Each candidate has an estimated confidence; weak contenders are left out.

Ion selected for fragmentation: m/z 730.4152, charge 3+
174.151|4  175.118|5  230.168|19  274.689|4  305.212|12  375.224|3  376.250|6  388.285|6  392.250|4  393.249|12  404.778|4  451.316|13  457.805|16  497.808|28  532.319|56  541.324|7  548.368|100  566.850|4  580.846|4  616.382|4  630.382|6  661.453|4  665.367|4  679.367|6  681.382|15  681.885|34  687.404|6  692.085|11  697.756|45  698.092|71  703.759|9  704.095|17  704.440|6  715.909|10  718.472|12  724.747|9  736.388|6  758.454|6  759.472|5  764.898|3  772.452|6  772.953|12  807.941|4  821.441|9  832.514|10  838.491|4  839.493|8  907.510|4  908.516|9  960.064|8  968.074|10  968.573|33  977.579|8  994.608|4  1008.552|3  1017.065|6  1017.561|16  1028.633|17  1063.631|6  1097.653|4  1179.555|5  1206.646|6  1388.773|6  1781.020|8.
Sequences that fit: {"[TMTpro]-AK[TMTpro]ADS[Phospho]PVNGLPK[TMTpro]": "high"}
Modifications: a TMTpro tag on the N-terminus, a TMTpro tag on K2, phosphorylation on S5 and a TMTpro tag on K12
Matched intensity: 58%
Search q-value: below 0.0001
Organism: Homo sapiens
Precursor neutral mass: 2188.224 Da
Residues the ladder does not order: A3-D4, P6-V7
Labelled peaks: 451.32 y1 | 548.37 y2 | 274.69 y2++ | 661.45 y3 | 718.47 y4 | 832.51 y5 | 1028.63 y7 | 376.25 b1 | 404.78 b2++ | 994.61 b4 | 497.81 b4++ | 679.37 b7++ | 736.39 b8++ | 764.90 b9++ | 821.44 b10++ | 1097.65 y8-H3PO4 | 977.58 b4-NH3 | 1063.63 b5-H3PO4 | 532.32 b5-H3PO4++ | 580.85 b6-H3PO4++ | 630.38 b7-H3PO4++ | 687.40 b8-H3PO4++ | 715.91 b9-H3PO4++ | 772.45 b10-H3PO4++ | 697.76 parent-H3PO4+++ | 724.75 parent-NH3+++ | 305.21 cleaved tag | 698.09 parent-H3PO4+++ isotope

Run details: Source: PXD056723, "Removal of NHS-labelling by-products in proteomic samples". The study's record names Homo sapiens and Bos taurus. Conditions of this sample: strain: Expi293; material: cell line tryptic peptides; treatment: pooled quench conditions; extract: phosphopeptide enriched (Zr IMAC); pooled channels: Tris, hydroxylamine, methylamine quench. Digest: trypsin. Spectra were acquired by HCD fragmentation; the instrument was Orbitrap Ascend.